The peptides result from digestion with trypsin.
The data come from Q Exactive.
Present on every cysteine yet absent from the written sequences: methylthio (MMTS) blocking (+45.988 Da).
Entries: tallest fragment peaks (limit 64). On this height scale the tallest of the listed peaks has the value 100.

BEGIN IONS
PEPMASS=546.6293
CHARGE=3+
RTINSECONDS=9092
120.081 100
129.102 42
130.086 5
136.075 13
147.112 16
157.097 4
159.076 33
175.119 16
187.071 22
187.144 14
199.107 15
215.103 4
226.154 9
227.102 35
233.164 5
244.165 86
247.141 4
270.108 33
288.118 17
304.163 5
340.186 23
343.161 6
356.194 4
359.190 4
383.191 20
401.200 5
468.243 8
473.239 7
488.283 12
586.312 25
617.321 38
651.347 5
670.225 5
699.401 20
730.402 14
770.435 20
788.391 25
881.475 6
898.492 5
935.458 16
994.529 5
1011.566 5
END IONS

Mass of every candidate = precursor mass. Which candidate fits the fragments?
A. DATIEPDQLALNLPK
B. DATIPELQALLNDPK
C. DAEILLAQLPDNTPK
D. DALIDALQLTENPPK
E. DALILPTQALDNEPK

It is B, DATIPELQALLNDPK. The matched b and y ions number 6 for A, 12 for B, 3 for C, 3 for D and 3 for E.

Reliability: 0.99
Peak assignments: y1 at 147.112, y2 at 244.165, y3 at 359.190, y4 at 473.239, y5 at 586.312, y6 at 699.401, y7 at 770.435, y8 at 898.492, y9 at 1011.566, b2 at 187.071, b3 at 288.118, b4 at 401.200, y1-H2O at 129.102, y1-NH3 at 130.086, y2-H2O at 226.154, y8-NH3 at 881.475, b3-H2O at 270.108, b4-H2O at 383.191, a2 at 159.076, int(PE-CO) at 199.107, int(PE) at 227.102, int(IPE) at 340.186, int(LND) at 343.161, int(PELQ) at 468.243